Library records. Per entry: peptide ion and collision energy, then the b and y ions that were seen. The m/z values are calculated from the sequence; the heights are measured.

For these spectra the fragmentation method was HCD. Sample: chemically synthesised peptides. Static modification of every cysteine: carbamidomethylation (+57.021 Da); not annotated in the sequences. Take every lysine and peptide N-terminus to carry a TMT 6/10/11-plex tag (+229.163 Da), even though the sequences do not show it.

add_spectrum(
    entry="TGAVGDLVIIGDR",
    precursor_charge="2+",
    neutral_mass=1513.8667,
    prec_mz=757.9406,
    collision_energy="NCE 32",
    peak_list=[(175.119,9600,"y1"),(290.146,300,"y2"),(331.218,3201,"b1"),(347.167,1400,"y3"),(388.239,1200,"b2"),(459.276,3999,"b3"),(460.251,1200,"y4"),(558.345,2900,"b4"),(573.336,1100,"y5"),(615.366,800,"b5"),(672.404,700,"y6"),(730.393,10000,"b6"),(785.488,8701,"y7"),(843.477,4199,"b7"),(900.515,700,"y8"),(942.546,6001,"b8"),(957.536,3601,"y9"),(1055.630,3601,"b9"),(1056.605,3401,"y10"),(1127.642,900,"y11"),(1168.714,1300,"b10"),(1184.663,3501,"y12"),(1225.735,200,"b11"),(1340.762,4299,"b12")]
)

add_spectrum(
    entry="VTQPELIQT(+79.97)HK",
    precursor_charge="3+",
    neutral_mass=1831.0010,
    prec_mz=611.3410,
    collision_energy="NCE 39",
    peak_list=[(257.171,1899,"y2(2+)"),(329.239,1500,"b1"),(376.276,6899,"y1"),(411.707,100,"y4(2+)"),(430.286,1300,"b2"),(468.249,300,"y5(2+)"),(513.335,4299,"y2"),(558.345,10000,"b3"),(784.440,6802,"b5"),(897.524,4299,"b6"),(1010.608,1200,"b7"),(1138.667,300,"b8")]
)

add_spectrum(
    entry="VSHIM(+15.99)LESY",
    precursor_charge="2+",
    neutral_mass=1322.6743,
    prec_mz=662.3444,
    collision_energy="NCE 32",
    peak_list=[(182.081,500,"y1"),(269.113,700,"y2"),(329.239,200,"b1"),(333.710,2100,"b4(2+)"),(407.228,10000,"b5(2+)"),(416.271,500,"b2"),(463.770,2100,"b6(2+)"),(528.292,2400,"b7(2+)"),(553.330,4800,"b3"),(571.807,600,"b8(2+)"),(666.414,2600,"b4"),(813.449,800,"b5"),(926.533,200,"b6"),(1055.576,200,"b7")]
)

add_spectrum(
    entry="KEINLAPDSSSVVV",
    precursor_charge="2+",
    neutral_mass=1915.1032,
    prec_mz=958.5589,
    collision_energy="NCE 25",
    peak_list=[(217.155,300,"y2"),(587.428,100,"b1"),(670.403,2700,"b8(2+)"),(713.919,500,"b9(2+)"),(716.471,200,"b2"),(757.435,1400,"b10(2+)"),(789.399,1600,"y8"),(800.951,3999,"b11(2+)"),(829.555,300,"b3"),(850.485,9502,"b12(2+)"),(860.436,400,"y9"),(900.019,10000,"b13(2+)"),(943.598,300,"b4"),(1056.682,600,"b5"),(1127.719,2600,"b6"),(1339.799,100,"b8")]
)

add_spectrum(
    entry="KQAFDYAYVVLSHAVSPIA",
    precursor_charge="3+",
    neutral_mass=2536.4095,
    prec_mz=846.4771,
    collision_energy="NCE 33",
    peak_list=[(203.139,900,"y2"),(300.192,3999,"y3"),(358.247,600,"b2(2+)"),(387.224,2300,"y4"),(393.766,600,"b3(2+)"),(524.813,5000,"b5(2+)"),(606.345,1700,"b6(2+)"),(641.863,4700,"b7(2+)"),(694.388,700,"y7"),(723.395,6201,"b8(2+)"),(772.929,10000,"b9(2+)"),(822.464,8501,"b10(2+)"),(879.006,5498,"b11(2+)"),(922.522,3301,"b12(2+)"),(991.051,900,"b13(2+)"),(1026.570,1801,"b14(2+)"),(1076.104,1100,"b15(2+)")]
)

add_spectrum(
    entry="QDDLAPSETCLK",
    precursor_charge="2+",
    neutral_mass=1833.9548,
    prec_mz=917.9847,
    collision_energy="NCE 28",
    peak_list=[(358.229,2000,"b1"),(376.276,3201,"y1"),(473.256,3701,"b2"),(489.360,800,"y2"),(532.286,100,"y7(2+)"),(588.283,10000,"b3"),(649.390,1200,"y3"),(701.367,4099,"b4"),(750.438,1899,"y4"),(772.404,8999,"b5"),(869.457,200,"b6"),(879.481,500,"y5"),(956.489,300,"b7"),(966.513,400,"y6"),(1063.566,7798,"y7"),(1085.531,700,"b8"),(1134.603,2000,"y8"),(1186.579,300,"b9"),(1247.687,2900,"y9"),(1346.610,300,"b10"),(1362.714,1100,"y10"),(1459.694,400,"b11"),(1477.741,700,"y11")]
)